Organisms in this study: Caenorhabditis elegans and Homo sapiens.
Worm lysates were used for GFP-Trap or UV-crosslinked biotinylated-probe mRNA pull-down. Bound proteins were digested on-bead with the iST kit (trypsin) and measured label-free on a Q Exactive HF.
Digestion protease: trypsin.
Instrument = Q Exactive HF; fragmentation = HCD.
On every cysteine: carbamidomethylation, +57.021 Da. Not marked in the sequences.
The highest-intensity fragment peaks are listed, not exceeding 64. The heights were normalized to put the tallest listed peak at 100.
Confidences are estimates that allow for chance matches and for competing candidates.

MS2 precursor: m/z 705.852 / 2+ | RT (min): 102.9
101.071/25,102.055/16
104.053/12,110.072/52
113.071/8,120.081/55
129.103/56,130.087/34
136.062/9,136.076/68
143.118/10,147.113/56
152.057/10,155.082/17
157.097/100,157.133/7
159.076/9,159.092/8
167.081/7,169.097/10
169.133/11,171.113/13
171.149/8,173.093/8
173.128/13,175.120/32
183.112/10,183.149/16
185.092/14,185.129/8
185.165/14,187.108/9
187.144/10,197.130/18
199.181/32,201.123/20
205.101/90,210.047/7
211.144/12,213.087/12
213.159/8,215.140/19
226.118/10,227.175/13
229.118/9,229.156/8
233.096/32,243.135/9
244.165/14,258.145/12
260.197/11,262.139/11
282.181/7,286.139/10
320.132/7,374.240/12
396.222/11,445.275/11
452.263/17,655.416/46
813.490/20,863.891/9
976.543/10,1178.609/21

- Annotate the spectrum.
  205.101 is a2; 136.076 is imm. Y; 147.113 is y1; 129.103 is y1-18; 655.416 is y6; 130.087 is y1-17; 233.096 is b2; 1178.609 is y11; 813.490 is y8; 374.240 is y3; 104.053 is imm. M; 445.275 is y4; 260.197 is y2; 396.222 is internal-PLAN; 976.543 is y9; 282.181 is internal-PLA; 320.132 is b3

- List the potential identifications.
  TMSDYGTPLANLK
Posterior probability: 0.99

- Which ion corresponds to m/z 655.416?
  Peak m/z 655.416 -> y6: the last 6 residues (PLANLK), charge 1+.

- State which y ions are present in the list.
  y1, y2, y3, y4, y6, y8, y9 and y11.

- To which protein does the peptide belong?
  Protein-tyrosine-phosphatase (CELE_Y69A2AR.19, Q95XJ2, Caenorhabditis elegans), residues 824 to 836.